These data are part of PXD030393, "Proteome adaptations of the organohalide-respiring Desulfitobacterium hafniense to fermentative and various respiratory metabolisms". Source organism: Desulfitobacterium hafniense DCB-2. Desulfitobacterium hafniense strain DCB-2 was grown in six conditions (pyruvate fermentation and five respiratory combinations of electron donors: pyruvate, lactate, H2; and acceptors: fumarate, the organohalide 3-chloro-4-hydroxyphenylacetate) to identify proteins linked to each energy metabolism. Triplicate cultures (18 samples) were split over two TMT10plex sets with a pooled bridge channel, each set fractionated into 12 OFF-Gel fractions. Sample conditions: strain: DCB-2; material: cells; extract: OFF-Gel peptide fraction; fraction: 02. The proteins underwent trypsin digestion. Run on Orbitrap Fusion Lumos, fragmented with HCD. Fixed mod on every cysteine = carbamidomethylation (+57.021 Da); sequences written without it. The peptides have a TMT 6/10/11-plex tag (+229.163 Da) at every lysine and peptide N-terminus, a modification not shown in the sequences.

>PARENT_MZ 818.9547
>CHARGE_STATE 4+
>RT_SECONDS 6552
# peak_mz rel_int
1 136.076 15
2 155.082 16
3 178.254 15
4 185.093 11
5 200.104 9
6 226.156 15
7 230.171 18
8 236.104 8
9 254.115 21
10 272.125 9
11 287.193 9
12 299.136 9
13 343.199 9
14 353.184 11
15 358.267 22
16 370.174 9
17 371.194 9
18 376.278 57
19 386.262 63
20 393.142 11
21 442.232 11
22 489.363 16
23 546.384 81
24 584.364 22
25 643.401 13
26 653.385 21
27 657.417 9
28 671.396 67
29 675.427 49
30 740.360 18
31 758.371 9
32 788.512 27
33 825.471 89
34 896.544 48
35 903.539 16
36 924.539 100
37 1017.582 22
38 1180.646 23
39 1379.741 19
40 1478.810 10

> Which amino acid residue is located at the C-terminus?
K, that is, lysine.

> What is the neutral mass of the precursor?
With 1.00728 as the proton mass, (m/z − 1.00728) × 4 = 3271.790 Da.

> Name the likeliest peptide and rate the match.
GVPTSPGVPSSVASQTIVAQYNDLEGLK (99%)

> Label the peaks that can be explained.
Imm-Y 136.076, int PG 155.082, int SP 185.093, int AQ 200.104, intact tag 230.171, int PSS-H2O 254.115, int PSS 272.125, b1+ 287.193, int QTI 343.199, a2+ 358.267, int VPSS 371.194, y1+ 376.278, b2+ 386.262, int YND 393.142, int PSSVA 442.232, y2+ 489.363, y3+ 546.384, b4+ 584.364, a5+ 643.401, b5-H2O+ 653.385, y4-H2O+ 657.417, b5+ 671.396, y4+ 675.427, y5+ 788.512, b7+ 825.471, a8+ 896.544, y6+ 903.539, b8+ 924.539, y7+ 1017.582, y8+ 1180.646, y10+ 1379.741, y11+ 1478.810